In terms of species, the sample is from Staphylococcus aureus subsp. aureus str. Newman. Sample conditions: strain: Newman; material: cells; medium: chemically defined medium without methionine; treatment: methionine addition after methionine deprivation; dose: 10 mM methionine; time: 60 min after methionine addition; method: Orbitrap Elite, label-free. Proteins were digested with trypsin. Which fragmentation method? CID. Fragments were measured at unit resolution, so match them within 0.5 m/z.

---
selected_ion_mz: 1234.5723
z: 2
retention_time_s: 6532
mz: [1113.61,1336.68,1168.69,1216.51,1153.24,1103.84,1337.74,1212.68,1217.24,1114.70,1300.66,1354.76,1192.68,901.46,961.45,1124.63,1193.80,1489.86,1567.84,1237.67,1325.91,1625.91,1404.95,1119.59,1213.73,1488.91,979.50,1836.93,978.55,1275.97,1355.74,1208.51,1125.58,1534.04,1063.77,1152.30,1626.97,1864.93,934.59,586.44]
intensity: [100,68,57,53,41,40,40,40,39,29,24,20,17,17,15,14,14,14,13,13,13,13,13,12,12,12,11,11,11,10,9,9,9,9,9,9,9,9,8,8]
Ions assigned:
| m/z | ion |
|---|---|
| 901.46 | y7 |
| 1168.69 | y10 |
| 1836.93 | y15 |
| 1153.24 | y19^2+ |
| 1300.66 | b10 |
| 1567.84 | b13 |
| 1119.59 | b9-H2O |
Sequence: YIQQVM[+15.9949]DENYPGISFDTIYR
Confidence: 60%
Alternative assignments: none
Precursor neutral mass: 2467.130 Da